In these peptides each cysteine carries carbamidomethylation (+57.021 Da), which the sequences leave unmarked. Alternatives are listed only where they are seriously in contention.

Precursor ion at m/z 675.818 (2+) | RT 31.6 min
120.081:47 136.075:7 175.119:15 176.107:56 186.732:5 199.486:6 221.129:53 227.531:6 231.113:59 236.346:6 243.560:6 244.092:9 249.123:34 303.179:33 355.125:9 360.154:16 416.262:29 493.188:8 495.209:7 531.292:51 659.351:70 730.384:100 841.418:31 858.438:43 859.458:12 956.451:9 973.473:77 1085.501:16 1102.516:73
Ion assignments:
y6 730.38
y8 973.47
y9 1102.52
y5 659.35
b2-18 231.11
a2 221.13
y4 531.29
F immonium 120.08
y7 858.44
b2 249.12
y2 303.18
y7-17 841.42
y3 416.26
b3-18 360.15
y9-17 1085.50
y1 175.12
y8-17 956.45
int DQ 244.09
b4 493.19
Top candidate: FTEDQAQDIQR (near certain)
Mods: none
Chemical formula: C56H87N17O22
From protein: Fanconi anemia group G protein (FANCG, O15287)
Location: 88-98
Protein's organism: Homo sapiens
Residues whose order the peaks leave open: F1-T2

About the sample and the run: This one is from Homo sapiens. Fragmentation | HCD.